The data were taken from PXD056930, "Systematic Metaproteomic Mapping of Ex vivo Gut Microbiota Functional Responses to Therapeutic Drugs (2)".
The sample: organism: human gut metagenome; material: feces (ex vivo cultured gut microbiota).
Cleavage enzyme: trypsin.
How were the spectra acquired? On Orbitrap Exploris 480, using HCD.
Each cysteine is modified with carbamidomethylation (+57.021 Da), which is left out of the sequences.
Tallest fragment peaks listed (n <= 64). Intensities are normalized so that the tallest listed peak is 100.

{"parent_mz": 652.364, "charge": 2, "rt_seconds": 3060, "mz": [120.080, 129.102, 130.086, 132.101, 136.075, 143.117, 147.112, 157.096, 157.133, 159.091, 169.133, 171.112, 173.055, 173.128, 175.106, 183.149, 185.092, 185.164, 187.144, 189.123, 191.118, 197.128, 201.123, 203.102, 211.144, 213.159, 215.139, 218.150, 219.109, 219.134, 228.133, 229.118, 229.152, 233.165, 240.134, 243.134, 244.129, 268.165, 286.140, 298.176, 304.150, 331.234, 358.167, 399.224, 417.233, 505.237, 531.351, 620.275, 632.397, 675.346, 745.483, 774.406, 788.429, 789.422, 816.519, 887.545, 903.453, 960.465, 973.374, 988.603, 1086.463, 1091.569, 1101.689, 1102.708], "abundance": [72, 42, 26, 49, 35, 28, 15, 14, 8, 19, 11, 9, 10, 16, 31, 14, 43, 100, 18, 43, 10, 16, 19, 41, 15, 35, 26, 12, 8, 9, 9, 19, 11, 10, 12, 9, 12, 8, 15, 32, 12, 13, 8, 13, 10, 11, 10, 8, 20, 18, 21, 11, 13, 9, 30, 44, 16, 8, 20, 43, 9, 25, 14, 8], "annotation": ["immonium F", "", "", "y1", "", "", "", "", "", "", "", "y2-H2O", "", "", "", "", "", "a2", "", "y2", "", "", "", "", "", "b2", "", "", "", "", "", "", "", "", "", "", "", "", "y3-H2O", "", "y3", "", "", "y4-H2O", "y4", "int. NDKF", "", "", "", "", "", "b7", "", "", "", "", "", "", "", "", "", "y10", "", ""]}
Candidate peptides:
  VLNDKFGILDGL (very high)
Modified residues: none
Cleavages seen: 6 of 11
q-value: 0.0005
Observed mass: 1302.713 Da
Stretches of unproven order: V1-L2, N3-G7